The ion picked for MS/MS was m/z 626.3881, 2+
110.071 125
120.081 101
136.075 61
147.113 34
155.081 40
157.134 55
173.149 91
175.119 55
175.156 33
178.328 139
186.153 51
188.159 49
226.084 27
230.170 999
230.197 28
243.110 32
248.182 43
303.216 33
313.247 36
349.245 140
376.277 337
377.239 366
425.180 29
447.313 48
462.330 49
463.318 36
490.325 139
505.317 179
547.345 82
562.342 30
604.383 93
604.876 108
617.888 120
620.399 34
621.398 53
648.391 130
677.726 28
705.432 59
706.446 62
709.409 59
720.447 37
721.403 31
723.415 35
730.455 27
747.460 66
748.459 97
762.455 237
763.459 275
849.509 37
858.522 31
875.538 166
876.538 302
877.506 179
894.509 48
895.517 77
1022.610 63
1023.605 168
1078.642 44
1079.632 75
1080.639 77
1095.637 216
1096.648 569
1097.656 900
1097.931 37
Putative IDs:
  [TMT6plex]-FLGTVEK[TMT6plex]: 0.99
Theoretical neutral mass: 1250.7640 Da; Precursor mass error: -1.9 ppm; Explained intensity: 40%; Backbone bonds with an ion: 6 of 6; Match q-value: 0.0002; Source protein: Cold shock domain-containing protein E1 (CSDE1, O75534); Protein positions: 428-434; Organism: Homo sapiens; Precursor neutral mass: 1250.762 Da; Stretches of unproven order: none
Identified fragments:
230.170: tag ion
377.239: b1
376.277: y1
762.455: y5
505.317: y2
875.538: y6
349.245: a1
490.325: b2
648.391: b4
120.081: immonium F
604.383: y3
547.345: b3
747.460: b5
705.432: y4
462.330: a2
620.399: a4
858.522: y6-17

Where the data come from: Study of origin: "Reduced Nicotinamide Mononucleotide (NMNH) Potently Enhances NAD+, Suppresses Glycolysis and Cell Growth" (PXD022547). organism=Homo sapiens. Proteins were proteolysed with trypsin. Acquisition details: instrument Orbitrap Fusion Lumos, fragmentation HCD.